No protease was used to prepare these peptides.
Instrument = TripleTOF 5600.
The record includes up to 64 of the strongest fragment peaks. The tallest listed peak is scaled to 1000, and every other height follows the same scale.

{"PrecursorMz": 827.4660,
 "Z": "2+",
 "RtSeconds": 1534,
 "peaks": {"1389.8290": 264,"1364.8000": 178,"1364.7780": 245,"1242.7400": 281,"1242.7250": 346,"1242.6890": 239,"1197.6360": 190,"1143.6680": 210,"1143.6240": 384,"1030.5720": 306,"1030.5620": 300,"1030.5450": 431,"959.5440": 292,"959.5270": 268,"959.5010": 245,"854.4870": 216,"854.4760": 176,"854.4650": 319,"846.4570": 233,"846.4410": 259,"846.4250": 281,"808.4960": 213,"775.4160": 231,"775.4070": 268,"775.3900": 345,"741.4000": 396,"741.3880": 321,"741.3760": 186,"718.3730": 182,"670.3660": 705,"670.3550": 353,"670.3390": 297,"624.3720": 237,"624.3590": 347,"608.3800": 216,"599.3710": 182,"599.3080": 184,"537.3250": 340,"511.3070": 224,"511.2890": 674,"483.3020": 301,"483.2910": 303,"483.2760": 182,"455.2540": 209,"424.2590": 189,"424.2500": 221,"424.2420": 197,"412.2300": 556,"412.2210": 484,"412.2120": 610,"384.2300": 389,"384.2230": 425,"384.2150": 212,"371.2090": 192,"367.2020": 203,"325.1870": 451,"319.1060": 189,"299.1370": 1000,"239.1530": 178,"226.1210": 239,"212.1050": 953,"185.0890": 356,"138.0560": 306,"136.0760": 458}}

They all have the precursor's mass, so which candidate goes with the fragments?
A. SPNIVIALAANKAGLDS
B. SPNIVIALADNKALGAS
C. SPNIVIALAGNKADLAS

Option C, SPNIVIALAGNKADLAS.

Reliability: 0.99
Fragment assignments: 718.37 (y7+) | 775.39 (y8+) | 846.43 (y9+) | 959.53 (y10+) | 1030.55 (y11+) | 1143.62 (y12+) | 1242.69 (y13+) | 185.09 (b2+) | 299.14 (b3+) | 412.22 (b4+) | 511.29 (b5+) | 624.37 (b6+) | 808.50 (b8+) | 1364.78 (b14+) | 775.42 (y16-NH3++) | 384.22 (a4+) | 483.29 (a5+) | 325.19 (int. PNI) | 371.21 (int. AGNK) | 424.26 (int. PNIV) | 608.38 (int. PNIVIA)